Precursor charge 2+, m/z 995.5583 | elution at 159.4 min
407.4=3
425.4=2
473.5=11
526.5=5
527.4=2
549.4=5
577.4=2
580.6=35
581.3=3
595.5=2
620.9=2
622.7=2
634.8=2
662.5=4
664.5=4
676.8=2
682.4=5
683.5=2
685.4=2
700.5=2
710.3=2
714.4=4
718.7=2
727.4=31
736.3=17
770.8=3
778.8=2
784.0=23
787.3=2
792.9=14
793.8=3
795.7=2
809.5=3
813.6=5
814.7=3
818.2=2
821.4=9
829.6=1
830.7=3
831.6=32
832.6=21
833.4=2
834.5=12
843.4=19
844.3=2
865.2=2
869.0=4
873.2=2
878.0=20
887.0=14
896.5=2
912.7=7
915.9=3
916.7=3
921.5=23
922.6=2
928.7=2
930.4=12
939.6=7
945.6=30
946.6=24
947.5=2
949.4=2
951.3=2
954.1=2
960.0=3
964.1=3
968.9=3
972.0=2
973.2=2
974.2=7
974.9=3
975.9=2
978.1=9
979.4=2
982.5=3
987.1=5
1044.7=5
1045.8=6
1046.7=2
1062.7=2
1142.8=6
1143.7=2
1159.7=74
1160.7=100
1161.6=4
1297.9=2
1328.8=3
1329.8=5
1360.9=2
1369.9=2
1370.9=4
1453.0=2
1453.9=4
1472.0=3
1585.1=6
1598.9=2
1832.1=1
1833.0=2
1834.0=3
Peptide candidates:
- [TMT6plex]-YRIPADVDPLTITSSL (99%)
Modified residues: a TMT 6/10/11-plex tag on the N-terminus
Molecular formula: C87[13C]4H149N20[15N]O28
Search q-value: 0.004
Protein's organism: Mus musculus
Termini: one end was not made by the enzyme
Order taken from the database: Y1-R2, P4-A5, P9-L10, T13-S15
Explained peaks: 407.4 y4 | 549.4 b2 | 580.6 b8++ | 662.5 b3 | 736.3 b11++ | 792.9 b12++ | 830.7 b5 | 831.6 y8 | 832.6 y8 M+1 | 930.4 b15++ | 945.6 b6 | 946.6 y9 | 947.5 y9 M+1 | 1044.7 b7 | 1045.8 y10 | 1046.7 y10 M+1 | 1159.7 b8 | 1160.7 y11 | 1161.6 y11 M+1 | 1328.8 y13 | 1369.9 b10 | 1453.9 b11-NH3

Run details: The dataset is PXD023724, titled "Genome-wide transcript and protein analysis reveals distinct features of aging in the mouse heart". The sample was obtained from Mus musculus. The sample: strain: Diversity Outbred; material: heart; mixed in run: 10 mice of ages 6, 12 and 18 months, both sexes. Proteolysis was carried out with trypsin. MS2 spectra: CID, acquired on Orbitrap Fusion. The fragment scans are low resolution (about ±0.5 m/z).